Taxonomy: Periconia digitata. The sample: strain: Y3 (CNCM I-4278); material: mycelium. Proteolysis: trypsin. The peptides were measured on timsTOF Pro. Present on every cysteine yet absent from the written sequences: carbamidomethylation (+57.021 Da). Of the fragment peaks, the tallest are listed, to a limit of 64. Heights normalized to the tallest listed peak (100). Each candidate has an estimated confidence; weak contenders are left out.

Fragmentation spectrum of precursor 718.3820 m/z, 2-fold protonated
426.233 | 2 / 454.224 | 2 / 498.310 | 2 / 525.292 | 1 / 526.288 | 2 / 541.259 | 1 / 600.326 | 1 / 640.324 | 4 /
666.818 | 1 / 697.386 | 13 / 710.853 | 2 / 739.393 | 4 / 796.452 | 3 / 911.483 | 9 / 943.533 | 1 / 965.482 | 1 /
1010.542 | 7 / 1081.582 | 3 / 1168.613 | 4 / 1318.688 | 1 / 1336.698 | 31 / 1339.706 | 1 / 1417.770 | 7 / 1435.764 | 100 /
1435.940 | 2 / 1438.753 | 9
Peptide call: VPASAVDVPEINPK
Confidence: 99%
Modifications: none
Theoretical neutral mass: 1434.7718 Da
Precursor error: -15.6 ppm
Explained intensity: 87%
Protein match: J domain-containing protein (PDIGIT_LOCUS9580, A0A9W4ULK4)
Residues: 483-496
Observed mass: 1434.749 Da
Peptide ends: one end was not made by the enzyme
Residues the ladder does not order: P2-A3, I11-K14
Labelled peaks: 426.233 = b5, 454.224 = internal PEIN, 525.292 = b6, 541.259 = internal PASAVD, 600.326 = y5, 640.324 = b7, 697.386 = y6, 739.393 = b8, 796.452 = y7, 911.483 = y8, 965.482 = b10, 1010.542 = y9, 1081.582 = y10, 1168.613 = y11, 1318.688 = y13-18, 1336.698 = y13, 1435.764 = prec